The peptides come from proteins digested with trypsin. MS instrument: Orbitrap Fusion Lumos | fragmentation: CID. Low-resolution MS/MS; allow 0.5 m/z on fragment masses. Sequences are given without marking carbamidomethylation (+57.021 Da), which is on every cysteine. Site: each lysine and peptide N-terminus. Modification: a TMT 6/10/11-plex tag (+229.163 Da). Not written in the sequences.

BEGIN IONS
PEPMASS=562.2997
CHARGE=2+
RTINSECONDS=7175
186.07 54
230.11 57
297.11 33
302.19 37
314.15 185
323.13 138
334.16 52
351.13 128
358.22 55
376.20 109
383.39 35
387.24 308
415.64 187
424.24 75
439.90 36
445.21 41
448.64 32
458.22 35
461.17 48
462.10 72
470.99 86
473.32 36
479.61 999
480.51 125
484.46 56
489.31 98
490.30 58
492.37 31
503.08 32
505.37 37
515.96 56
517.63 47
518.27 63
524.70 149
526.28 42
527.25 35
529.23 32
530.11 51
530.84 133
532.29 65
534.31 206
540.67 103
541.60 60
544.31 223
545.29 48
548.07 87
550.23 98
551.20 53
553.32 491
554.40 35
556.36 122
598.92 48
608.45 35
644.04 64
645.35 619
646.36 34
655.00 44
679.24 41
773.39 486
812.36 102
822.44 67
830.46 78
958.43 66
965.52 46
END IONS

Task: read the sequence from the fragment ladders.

For precursor m/z 562.2997 and charge 2+: neutral mass 1122.585 Da.

From the N-terminus, the b series, with one proton (1.007) as its origin:
b2 445.21: +444.20 = perhaps N + T, or Q + S, after taking off the terminal +229.16 (order unknown)
b3 532.29: +87.08 = S
b4 645.35: +113.06 = L/I
b5 773.39: +128.04 = Q
b6 830.46: +57.07 = G
b7 958.43: +127.97 = Q
Interval from the last b ion to the full peptide (MH+ less H2O): 147.15 = F

Putting the steps together: [444.20]SLQGQF. This is not a full sequence. Mass does not tell L from I, so L stands for either.

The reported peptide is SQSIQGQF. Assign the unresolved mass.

[TMT6plex]-SQ weighs 444.254, for the gap of 444.20.
The whole peptide comes to 1122.587 Da, against 1122.585 measured.

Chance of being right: 99%
Peak identities: 351.13 is y3, 679.24 is y6, 445.21 is b2, 532.29 is b3, 645.35 is b4, 773.39 is b5, 830.46 is b6, 958.43 is b7, 334.16 is y3-NH3, 461.17 is y4-H2O, 812.36 is b6-H2O, 553.32 is parent-H2O^2, 646.36 is b4 13C